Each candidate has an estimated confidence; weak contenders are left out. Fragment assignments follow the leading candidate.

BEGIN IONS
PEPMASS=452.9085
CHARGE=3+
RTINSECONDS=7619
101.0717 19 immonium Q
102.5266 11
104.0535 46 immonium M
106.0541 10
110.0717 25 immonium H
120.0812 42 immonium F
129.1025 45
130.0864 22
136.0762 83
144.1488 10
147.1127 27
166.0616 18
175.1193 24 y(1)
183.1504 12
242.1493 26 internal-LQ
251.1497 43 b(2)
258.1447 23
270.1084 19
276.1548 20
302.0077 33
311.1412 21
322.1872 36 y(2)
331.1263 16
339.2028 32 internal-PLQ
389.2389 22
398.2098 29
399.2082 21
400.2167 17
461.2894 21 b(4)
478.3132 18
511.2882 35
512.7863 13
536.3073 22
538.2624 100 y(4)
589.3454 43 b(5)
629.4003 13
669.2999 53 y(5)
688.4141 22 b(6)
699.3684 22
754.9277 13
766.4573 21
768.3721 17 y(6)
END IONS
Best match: IHPLQVMSEFR - confident, 99%
Modified residues: none
Chemical formula: C61H97N17O16S
Theoretical neutral mass: 1355.7020 Da
Mass error: +1.2 ppm
Intensity explained: 47%
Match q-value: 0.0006
Source protein: Catenin alpha-3 (CTNNA3, Q9UI47)
Protein positions: 880-890
Precursor neutral mass: 1355.704 Da

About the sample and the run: The sample derives from Homo sapiens. Sample details: run type: pooled QC; method: Q Exactive HF-X, label-free data-dependent acquisition, unfractionated. Digestion enzyme: trypsin. The fragments were produced by HCD.